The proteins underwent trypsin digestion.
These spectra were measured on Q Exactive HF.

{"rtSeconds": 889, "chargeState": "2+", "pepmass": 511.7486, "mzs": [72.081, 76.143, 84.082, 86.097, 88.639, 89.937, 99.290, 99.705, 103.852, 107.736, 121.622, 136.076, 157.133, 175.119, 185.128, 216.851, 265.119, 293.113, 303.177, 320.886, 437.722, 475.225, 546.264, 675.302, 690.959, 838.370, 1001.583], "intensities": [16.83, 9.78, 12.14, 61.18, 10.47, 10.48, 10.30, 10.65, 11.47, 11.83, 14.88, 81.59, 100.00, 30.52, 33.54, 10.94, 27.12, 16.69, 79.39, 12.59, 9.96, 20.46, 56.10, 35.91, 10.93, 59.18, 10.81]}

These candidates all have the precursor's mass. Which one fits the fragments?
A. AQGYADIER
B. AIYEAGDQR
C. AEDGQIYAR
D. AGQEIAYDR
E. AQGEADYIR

Candidate B, AIYEAGDQR. Tally of matched b and y ions: 1 for A, 7 for B, 1 for C, 1 for D and 1 for E.

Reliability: 0.99
Assignments:
- L/I immonium, 86.097
- Y immonium, 136.076
- a_2, 157.133
- y_1, 175.119
- b_2, 185.128
- y_5-NH3 2+, 265.119
- int YE, 293.113
- y_2, 303.177
- y_4, 475.225
- y_5, 546.264
- y_6, 675.302
- y_7, 838.370